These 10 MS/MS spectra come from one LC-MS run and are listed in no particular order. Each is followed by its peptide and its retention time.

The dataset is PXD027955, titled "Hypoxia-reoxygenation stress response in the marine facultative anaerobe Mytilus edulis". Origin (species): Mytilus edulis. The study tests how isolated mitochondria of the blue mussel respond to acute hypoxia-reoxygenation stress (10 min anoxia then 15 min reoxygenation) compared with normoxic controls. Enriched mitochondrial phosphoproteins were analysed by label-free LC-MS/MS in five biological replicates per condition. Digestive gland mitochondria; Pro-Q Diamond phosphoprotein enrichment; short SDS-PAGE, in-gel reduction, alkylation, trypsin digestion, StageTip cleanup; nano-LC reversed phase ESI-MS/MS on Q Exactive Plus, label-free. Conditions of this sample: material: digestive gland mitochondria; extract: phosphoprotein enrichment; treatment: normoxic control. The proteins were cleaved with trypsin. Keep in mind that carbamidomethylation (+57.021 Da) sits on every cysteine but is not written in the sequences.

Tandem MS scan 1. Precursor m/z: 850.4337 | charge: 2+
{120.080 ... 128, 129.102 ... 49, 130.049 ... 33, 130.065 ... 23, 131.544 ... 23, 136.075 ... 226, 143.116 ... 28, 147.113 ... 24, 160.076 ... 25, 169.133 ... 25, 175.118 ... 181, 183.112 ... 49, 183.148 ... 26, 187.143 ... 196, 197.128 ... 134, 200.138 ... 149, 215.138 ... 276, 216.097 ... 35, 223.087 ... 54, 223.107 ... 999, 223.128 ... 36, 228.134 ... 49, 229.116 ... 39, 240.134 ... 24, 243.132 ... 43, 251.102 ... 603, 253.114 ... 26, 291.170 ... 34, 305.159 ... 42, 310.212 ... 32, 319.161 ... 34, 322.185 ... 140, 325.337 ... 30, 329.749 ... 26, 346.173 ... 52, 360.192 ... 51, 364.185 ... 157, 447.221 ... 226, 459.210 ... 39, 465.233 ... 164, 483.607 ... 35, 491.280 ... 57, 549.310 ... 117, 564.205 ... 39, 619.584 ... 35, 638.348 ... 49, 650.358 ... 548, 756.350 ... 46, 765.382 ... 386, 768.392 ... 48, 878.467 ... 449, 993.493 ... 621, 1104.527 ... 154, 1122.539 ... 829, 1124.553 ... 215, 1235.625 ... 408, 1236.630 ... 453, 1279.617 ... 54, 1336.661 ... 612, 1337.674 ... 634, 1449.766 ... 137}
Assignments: 223.107 = a2+, 1122.539 = y9+, 1337.674 = y11+ 13C, 993.493 = y8+, 1336.661 = y11+, 251.102 = b2+, 650.358 = y5+, 1236.630 = y10+ 13C, 878.467 = y7+, 1235.625 = y10+, 765.382 = y6+, 215.138 = int(LT), 136.075 = immonium Y, 447.221 = b4-H2O+, 187.143 = int(LT-CO), 175.118 = y1+, 465.233 = b4+, 364.185 = b3+, 1104.527 = y9-H2O+, 200.138 = int(NI-CO), 322.185 = y2+, 1449.766 = y12+, 197.128 = int(LT-H2O), 120.080 = immonium F, 549.310 = y4+, 491.280 = int(YLTL), 346.173 = b3-H2O+, 228.134 = int(NI), 243.132 = int(LE), 305.159 = y2-NH3+, 229.116 = int(DI), 216.097 = int(TN)
Sequence: SYLTLEDIDTNIFR
Probability correct: 0.99
Other candidates: n/a
Elution time: 137.0 minutes

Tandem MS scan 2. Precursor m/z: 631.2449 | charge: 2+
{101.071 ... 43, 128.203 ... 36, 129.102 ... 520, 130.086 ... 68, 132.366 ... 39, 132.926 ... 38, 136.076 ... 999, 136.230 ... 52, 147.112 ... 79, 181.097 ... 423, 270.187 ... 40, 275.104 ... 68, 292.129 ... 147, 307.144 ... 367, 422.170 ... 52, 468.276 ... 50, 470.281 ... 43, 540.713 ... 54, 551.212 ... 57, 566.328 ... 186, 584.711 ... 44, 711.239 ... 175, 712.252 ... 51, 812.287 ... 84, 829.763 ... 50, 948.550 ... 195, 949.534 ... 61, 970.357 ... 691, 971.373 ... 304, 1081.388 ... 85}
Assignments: 136.076 = immonium Y, 970.357 = y8+, 129.102 = y1-H2O+, 307.144 = y2+, 711.239 = y5+, 292.129 = b2+, 1081.388 = y9-NH3+, 812.287 = y6+, 147.112 = y1+, 130.086 = y1-NH3+, 275.104 = b2-NH3+, 551.212 = y4+, 422.170 = y3+, 101.071 = immonium Q
Sequence: YQGTTCEDCK
Probability correct: 0.99
Other candidates: n/a
Elution time: 14.3 minutes

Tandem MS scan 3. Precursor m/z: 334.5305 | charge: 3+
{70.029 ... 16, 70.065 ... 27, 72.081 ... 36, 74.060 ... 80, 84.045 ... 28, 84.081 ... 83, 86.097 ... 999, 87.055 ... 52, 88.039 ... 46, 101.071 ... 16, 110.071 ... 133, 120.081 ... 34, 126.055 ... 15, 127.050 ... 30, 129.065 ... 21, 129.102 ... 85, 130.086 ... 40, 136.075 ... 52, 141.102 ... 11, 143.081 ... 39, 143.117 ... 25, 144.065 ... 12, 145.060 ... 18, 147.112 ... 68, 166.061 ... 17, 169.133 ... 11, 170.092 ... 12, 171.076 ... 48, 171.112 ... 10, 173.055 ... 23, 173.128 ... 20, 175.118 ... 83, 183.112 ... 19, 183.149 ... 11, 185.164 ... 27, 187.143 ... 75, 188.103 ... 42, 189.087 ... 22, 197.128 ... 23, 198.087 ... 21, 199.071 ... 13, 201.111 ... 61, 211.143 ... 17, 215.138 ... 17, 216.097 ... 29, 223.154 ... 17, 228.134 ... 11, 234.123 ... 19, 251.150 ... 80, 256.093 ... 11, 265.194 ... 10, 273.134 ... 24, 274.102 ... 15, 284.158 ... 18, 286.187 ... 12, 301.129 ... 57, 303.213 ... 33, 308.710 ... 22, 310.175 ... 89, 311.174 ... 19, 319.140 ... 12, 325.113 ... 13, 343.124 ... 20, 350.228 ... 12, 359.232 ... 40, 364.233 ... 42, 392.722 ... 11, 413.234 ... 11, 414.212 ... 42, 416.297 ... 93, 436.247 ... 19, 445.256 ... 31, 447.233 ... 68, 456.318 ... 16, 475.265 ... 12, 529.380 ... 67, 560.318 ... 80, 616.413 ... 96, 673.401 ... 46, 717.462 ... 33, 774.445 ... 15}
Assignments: 86.097 = immonium L/I, 110.071 = immonium H, 310.175 = y2+, 129.102 = y1-H2O+, 84.081 = immonium K-NH3, 560.318 = y4+, 251.150 = int(LH), 74.060 = y1++, 187.143 = int(TL-CO), 447.233 = y3+, 147.112 = y1+, 301.129 = int(HY), 136.075 = immonium Y, 87.055 = immonium N, 673.401 = y5+, 188.103 = int(NT-CO), 414.212 = int(LHY), 364.233 = int(LLH), 130.086 = y1-NH3+, 216.097 = int(NT), 273.134 = int(HY-CO), 197.128 = int(TL-H2O), 198.087 = int(NT-H2O), 311.174 = b3-H2O+, 223.154 = int(LH-CO), 215.138 = int(TL), 774.445 = y6+, 228.134 = b2+
Sequence: INTLLHYK
Probability correct: 0.99
Other candidates: n/a
Elution time: 42.6 minutes

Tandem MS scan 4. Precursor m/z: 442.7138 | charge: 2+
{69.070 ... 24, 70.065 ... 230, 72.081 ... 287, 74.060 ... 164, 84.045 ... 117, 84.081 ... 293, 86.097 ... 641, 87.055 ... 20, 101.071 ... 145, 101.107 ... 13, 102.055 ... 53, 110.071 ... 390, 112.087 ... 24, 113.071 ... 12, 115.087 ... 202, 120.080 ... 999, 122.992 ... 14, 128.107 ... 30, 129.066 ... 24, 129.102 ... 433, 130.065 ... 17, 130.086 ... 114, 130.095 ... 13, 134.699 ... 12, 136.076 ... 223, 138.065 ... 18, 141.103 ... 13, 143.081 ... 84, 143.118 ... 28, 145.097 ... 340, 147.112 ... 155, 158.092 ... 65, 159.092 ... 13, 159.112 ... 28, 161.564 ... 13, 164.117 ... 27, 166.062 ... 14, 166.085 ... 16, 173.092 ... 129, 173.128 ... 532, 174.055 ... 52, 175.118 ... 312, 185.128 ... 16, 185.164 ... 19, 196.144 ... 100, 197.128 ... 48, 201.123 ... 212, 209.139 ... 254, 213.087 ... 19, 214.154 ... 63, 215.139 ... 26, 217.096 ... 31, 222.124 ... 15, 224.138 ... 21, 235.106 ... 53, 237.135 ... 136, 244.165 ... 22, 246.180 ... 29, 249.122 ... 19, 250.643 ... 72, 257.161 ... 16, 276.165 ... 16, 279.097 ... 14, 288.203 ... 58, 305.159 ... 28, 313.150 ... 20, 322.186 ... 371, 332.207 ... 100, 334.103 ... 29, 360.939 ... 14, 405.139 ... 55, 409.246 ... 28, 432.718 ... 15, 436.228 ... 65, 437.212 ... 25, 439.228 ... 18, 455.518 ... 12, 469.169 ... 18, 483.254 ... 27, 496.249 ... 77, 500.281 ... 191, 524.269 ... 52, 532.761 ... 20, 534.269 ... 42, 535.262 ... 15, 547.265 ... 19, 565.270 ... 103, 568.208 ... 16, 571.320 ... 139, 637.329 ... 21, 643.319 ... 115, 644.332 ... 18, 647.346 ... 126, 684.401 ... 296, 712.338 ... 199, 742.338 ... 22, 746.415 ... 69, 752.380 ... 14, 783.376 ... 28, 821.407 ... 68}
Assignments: 120.080 = immonium F, 322.186 = y2+, 145.097 = a2+, 175.118 = y1+, 712.338 = y5+, 74.060 = a1+, 173.092 = b2+, 84.045 = immonium E-H2O, 565.270 = y4+, 158.092 = y1-NH3+, 436.228 = y3+, 102.055 = immonium E, 305.159 = y2-NH3+, 783.376 = y6+, 112.087 = immonium R-NH3, 87.055 = immonium N, 547.265 = y4-H2O+
Sequence: TAFENFR
Probability correct: 0.90
Other candidates: n/a
Elution time: 55.0 minutes

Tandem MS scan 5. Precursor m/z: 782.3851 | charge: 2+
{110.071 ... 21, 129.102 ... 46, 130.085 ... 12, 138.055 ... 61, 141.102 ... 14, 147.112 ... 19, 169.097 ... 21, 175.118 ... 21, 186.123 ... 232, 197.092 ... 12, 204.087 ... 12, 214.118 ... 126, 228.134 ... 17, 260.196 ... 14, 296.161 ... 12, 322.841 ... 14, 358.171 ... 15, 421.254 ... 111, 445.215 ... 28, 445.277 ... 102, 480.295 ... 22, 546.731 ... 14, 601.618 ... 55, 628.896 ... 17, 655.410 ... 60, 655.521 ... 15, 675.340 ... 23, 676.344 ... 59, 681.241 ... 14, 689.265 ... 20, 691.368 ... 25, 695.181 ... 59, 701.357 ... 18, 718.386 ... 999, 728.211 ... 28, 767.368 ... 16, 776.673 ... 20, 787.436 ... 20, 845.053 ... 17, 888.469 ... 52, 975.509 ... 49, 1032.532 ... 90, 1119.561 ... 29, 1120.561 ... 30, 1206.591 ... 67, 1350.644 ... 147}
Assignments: 186.123 = a2+, 1350.644 = y14+, 214.118 = b2+, 445.277 = y4+, 1032.532 = y10+, 1206.591 = y12+, 888.469 = y8+, 975.509 = y9+, 129.102 = y1-H2O+, 1120.561 = y11+ 13C, 1119.561 = y11+, 787.436 = y7+, 147.112 = y1+, 358.171 = b4+, 260.196 = y2+, 197.092 = b2-NH3+, 130.085 = y1-NH3+
Sequence: NVGSSSGSTENVGQLK
Probability correct: 0.99
Other candidates: n/a
Elution time: 36.3 minutes

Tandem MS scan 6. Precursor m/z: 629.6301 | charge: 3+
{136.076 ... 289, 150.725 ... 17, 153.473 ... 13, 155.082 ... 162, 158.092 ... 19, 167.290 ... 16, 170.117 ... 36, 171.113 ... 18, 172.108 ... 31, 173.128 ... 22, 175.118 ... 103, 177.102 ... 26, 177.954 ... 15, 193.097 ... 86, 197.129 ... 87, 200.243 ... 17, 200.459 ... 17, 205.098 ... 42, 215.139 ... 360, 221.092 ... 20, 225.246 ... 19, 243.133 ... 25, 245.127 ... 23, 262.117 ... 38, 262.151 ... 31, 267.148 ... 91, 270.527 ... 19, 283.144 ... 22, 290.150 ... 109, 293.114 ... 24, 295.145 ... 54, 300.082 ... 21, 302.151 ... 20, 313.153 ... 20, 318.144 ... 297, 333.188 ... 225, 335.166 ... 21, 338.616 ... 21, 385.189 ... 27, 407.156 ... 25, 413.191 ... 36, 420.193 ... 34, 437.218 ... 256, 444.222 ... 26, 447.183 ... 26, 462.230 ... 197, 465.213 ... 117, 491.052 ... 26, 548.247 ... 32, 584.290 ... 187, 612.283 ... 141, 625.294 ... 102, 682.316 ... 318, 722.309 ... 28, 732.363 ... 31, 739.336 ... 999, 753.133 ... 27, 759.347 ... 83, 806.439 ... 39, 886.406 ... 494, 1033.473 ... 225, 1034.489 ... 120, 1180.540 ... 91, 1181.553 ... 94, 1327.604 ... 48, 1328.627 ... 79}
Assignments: 739.336 = y7+, 886.406 = y8+, 215.139 = a2+, 682.316 = y6+, 318.144 = int(PGY), 136.076 = immonium Y, 1033.473 = y9+, 333.188 = y3+, 462.230 = y4+, 155.082 = int(PG), 612.283 = int(PGYFF), 465.213 = int(PGYF), 175.118 = y1+, 625.294 = y5+, 1181.553 = y10+ 13C, 267.148 = int(FF-CO), 1180.540 = y10+, 193.097 = int(GY-CO), 759.347 = int(PGYFFF), 295.145 = int(FF), 1327.604 = y11+, 205.098 = int(FG), 262.117 = int(FGG), 262.151 = y2+, 722.309 = y7-NH3+, 177.102 = int(FG-CO), 444.222 = y4-H2O+, 243.133 = b2+, 407.156 = int(GGYE), 293.114 = int(YE), 245.127 = y2-NH3+, 221.092 = int(GY), 313.153 = y5++, 158.092 = y1-NH3+
Sequence: EIPGYFFFFGGYEASR
Probability correct: 0.99
Other candidates: n/a
Elution time: 148.7 minutes

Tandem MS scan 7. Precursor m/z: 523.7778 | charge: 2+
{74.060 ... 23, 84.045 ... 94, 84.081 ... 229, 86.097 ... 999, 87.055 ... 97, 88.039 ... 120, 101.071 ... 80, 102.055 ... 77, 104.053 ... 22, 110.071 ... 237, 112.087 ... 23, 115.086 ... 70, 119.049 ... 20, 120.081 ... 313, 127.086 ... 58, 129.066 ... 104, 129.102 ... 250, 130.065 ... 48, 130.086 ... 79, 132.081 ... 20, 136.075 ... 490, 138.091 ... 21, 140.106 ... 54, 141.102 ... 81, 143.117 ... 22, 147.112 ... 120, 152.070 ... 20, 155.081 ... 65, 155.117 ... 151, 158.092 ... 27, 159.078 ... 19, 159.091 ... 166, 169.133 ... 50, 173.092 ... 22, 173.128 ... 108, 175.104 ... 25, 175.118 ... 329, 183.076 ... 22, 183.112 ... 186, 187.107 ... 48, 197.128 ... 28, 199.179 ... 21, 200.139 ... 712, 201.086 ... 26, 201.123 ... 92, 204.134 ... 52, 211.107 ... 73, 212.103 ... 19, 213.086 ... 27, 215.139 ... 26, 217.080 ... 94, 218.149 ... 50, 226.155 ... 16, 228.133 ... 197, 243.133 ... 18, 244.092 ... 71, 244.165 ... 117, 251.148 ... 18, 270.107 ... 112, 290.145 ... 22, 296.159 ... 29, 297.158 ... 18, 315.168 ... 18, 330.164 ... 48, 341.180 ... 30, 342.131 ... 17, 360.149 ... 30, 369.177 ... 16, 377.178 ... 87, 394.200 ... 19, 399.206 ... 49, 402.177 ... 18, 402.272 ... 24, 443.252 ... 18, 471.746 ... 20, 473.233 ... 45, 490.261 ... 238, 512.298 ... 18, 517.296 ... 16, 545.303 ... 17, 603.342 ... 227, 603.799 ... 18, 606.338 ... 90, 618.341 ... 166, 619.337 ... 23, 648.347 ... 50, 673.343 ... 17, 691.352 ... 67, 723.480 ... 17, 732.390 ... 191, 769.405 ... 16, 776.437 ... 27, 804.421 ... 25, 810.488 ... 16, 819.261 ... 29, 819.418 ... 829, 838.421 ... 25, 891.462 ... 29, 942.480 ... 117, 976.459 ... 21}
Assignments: 86.097 = immonium L/I, 819.418 = y7+, 200.139 = a2+, 175.118 = y1+, 490.261 = y4+, 603.342 = y5+, 228.133 = b2+, 732.390 = y6+, 183.112 = int(LS-H2O), 88.039 = immonium D, 173.128 = int(LS-CO), 87.055 = a1+, 217.080 = int(SE), 84.045 = immonium E-H2O, 201.123 = int(LS), 377.178 = y3+, 102.055 = immonium E, 211.107 = b2-NH3+, 330.164 = int(LSE), 473.233 = y4-NH3+, 360.149 = y3-NH3+, 158.092 = y1-NH3+, 215.139 = int(EI-CO), 112.087 = immonium R-NH3, 290.145 = y2+, 443.252 = int(LSEI), 297.158 = b3-H2O+, 315.168 = b3+, 243.133 = int(EI)
Sequence: NLSEILSDR
Probability correct: 0.99
Other candidates: n/a
Elution time: 80.4 minutes

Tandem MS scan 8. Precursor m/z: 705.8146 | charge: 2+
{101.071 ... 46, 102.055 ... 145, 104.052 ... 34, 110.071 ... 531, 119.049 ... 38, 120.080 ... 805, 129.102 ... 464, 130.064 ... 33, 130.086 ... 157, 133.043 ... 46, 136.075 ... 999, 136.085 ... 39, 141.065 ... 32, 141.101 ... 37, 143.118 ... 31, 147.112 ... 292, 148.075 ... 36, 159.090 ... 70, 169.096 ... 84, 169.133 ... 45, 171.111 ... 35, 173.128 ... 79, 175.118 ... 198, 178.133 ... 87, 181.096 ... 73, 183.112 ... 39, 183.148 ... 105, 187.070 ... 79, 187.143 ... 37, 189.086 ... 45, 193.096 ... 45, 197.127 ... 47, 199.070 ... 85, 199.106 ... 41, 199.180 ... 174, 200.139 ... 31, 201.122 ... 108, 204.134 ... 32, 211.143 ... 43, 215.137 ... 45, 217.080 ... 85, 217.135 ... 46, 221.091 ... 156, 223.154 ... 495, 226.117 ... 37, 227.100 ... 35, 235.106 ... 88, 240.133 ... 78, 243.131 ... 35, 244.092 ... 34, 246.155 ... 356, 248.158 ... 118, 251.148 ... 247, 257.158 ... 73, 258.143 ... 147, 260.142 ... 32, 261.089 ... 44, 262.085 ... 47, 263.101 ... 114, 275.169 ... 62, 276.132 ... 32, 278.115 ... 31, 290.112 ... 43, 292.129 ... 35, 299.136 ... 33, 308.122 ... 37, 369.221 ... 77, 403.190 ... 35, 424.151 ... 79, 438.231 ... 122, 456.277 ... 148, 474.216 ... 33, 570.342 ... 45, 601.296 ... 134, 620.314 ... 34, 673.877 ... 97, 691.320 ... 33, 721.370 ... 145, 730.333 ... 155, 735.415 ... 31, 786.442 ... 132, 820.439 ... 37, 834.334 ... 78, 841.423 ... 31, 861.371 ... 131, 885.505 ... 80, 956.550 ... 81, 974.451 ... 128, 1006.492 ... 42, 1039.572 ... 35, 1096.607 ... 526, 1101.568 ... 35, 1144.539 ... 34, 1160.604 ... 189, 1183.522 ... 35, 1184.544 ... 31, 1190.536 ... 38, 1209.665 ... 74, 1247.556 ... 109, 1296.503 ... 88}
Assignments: 136.075 = immonium Y, 129.102 = y1-H2O+, 147.112 = y1+, 130.086 = y1-NH3+, 221.091 = b2+, 730.333 = y5+, 258.143 = y2-NH3+, 102.055 = immonium E, 601.296 = y4+, 861.371 = y6+, 974.451 = y7+, 438.231 = y3+, 1247.556 = y10+, 424.151 = int(MEY), 257.158 = y2-H2O+, 275.169 = y2+, 101.071 = immonium Q, 193.096 = a2+, 290.112 = b3-H2O+, 1190.536 = y9+, 308.122 = b3+, 104.052 = immonium M
Sequence: YGSELMEYYQK
Probability correct: 0.99
Other candidates: n/a
Elution time: 81.1 minutes

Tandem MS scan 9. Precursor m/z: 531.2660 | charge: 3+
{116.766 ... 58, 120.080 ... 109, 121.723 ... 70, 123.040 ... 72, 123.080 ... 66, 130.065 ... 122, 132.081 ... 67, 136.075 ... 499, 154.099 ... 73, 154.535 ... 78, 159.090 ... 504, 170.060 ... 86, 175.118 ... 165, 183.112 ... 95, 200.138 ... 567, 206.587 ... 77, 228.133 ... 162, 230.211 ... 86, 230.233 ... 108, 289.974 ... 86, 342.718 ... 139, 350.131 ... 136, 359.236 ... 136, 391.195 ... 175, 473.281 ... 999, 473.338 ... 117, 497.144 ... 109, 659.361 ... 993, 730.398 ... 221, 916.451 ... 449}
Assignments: 473.281 = y4+, 659.361 = y5+, 200.138 = a2+, 159.090 = immonium W, 136.075 = immonium Y, 916.451 = y8+, 730.398 = y6+, 391.195 = b3+, 175.118 = y1+, 228.133 = b2+, 359.236 = y3+, 350.131 = int(YAD)
Sequence: NLYADVDAAWNALR
Probability correct: 0.99
Other candidates: n/a
Elution time: 137.2 minutes

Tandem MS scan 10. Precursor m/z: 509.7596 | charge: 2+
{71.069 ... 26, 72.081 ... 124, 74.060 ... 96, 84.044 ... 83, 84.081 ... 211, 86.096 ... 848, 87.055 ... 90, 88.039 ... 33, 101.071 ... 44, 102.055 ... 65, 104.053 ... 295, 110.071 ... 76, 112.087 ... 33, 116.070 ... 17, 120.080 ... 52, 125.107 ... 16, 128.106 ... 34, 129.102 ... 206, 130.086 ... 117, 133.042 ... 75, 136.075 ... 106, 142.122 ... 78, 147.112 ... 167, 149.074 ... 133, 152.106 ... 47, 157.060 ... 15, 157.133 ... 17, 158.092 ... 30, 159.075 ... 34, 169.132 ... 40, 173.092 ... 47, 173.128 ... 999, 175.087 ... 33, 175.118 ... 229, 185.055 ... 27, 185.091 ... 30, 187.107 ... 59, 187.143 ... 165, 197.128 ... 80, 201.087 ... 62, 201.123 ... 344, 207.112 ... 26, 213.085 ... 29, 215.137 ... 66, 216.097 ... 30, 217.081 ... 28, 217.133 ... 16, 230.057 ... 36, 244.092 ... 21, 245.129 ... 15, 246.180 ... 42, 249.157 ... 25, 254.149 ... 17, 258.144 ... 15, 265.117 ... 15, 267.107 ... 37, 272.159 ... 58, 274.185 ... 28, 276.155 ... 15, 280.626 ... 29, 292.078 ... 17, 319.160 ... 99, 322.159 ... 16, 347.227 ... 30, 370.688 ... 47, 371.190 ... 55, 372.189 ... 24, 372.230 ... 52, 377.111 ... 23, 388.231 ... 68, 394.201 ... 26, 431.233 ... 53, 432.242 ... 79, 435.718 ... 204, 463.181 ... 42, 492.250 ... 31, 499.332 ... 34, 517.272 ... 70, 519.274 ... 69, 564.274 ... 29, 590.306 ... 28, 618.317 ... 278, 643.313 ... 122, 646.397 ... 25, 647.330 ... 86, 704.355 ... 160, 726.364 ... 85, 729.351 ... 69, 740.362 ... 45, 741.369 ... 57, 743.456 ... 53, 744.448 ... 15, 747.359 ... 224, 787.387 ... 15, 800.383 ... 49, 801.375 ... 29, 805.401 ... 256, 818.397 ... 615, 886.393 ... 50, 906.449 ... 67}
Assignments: 173.128 = a2+, 86.096 = immonium L/I, 818.397 = y7+, 201.123 = b2+, 618.317 = y5+, 175.118 = y1+, 747.359 = y6+, 72.081 = immonium V, 74.060 = immonium T, 87.055 = immonium N, 84.044 = immonium E-H2O, 517.272 = y4+, 729.351 = y6-H2O+, 388.231 = y3+, 102.055 = immonium E, 201.087 = int(AE), 272.159 = b3+, 800.383 = y7-H2O+, 173.092 = int(AE-CO), 112.087 = immonium R-NH3, 216.097 = int(EN-CO), 158.092 = y1-NH3+, 801.375 = y7-NH3+, 274.185 = y2+, 244.092 = int(EN), 254.149 = b3-H2O+
Sequence: SLAETENVR
Probability correct: 0.99
Other candidates: n/a
Elution time: 30.6 minutes